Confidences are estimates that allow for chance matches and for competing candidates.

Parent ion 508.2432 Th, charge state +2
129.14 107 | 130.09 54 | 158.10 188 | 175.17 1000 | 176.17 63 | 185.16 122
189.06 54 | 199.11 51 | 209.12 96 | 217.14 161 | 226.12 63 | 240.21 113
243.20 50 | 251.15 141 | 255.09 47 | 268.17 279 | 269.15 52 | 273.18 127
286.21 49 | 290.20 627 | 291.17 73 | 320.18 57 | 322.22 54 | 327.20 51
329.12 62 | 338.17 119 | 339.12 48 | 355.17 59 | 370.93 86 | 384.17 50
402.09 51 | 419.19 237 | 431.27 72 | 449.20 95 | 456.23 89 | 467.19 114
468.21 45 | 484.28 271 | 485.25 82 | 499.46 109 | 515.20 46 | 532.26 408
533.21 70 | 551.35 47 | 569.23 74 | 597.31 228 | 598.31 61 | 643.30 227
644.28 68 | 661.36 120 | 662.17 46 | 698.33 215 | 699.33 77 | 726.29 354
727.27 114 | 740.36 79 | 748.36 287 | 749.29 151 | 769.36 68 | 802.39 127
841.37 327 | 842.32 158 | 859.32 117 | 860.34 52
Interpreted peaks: 158.10 [y1-17], 175.17 [y1], 240.21 [a2], 251.15 [b2-17], 268.17 [b2], 273.18 [y2-17], 290.20 [y2], 327.20 [a3], 338.17 [b3-17], 355.17 [b3], 402.09 [y3-17], 419.19 [y3], 456.23 [a4], 467.19 [b4-17], 468.21 [b4-17 M+1], 484.28 [b4], 485.25 [b4 M+1], 499.46 [p-18(2+)], 515.20 [y4-17], 532.26 [y4], 533.21 [y4 M+1], 597.31 [b5], 598.31 [b5 M+1], 643.30 [y5-18], 661.36 [y5], 662.17 [y5 M+1], 698.33 [a6], 726.29 [b6], 727.27 [b6 M+1], 748.36 [y6], 749.29 [y6 M+1], 841.37 [b7], 842.32 [b7 M+1]
Possible sequences:
1. [Ammonia-loss]-QRSELEDR [0.99]
PTMs: ammonia loss on the N-terminus | Formula: C40H66N14O17 | Theoretical neutral mass: 1014.4730 Da | Precursor mass error: -1.2 ppm | Cleavages seen: 6 of 7

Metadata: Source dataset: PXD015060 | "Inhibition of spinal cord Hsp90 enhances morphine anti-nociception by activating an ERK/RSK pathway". Source organism: Mus musculus. Sample conditions: material: spinal cord lysate; extract: SDS-PAGE gel slice, in-gel trypsin digest. For these measurements the instrument was Orbitrap Fusion Lumos. Expect fragment mass errors of up to 0.5 m/z.